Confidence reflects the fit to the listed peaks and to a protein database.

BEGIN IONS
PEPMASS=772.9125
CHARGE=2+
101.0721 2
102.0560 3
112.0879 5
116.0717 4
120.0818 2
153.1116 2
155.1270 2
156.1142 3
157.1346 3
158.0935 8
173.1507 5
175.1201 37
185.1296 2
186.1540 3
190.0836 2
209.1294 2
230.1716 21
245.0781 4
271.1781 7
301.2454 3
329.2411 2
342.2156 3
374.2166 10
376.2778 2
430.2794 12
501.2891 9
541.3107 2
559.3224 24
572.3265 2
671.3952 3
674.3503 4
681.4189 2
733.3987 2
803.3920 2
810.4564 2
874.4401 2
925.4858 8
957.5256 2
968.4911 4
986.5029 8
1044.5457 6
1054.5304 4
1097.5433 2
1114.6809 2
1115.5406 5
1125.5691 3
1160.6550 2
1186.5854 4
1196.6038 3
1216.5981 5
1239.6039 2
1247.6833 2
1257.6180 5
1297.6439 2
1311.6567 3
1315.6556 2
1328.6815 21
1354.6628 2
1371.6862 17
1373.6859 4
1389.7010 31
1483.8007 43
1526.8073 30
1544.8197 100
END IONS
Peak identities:
101.0721  Imm-Q
112.0879  Imm-R-NH3
158.0935  y1-NH3+
175.1201  y1+
230.1716  intact tag
301.2454  a1+
329.2411  b1+
374.2166  y3+
501.2891  b3+
572.3265  b4+
671.3952  b5+
874.4401  y8+
957.5256  b8+
1044.5457  y10+
1216.5981  y12+
Putative peptide: [TMT6plex]-VGDAVSAQVDAQR (confidence 99%)
PTMs: a TMT 6/10/11-plex tag on the N-terminus | Theoretical neutral mass: 1543.8157 Da | Intensity explained: 22% | Bond coverage: 7 of 12 | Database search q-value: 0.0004 | Protein: Alanine--tRNA ligase (alaS, Q0K823) | Neutral mass: 1543.810 Da | Residues the ladder does not order: G2-D3, S6-Q8, V9-D10, A11-Q12

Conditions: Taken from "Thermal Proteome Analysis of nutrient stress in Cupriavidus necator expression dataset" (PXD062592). The sample was obtained from Cupriavidus necator H16. Sample details: strain: H16; material: cells. Proteins were digested with trypsin. Data were collected on Q Exactive. The software merged each recognised isotope cluster into one peak at charge 1.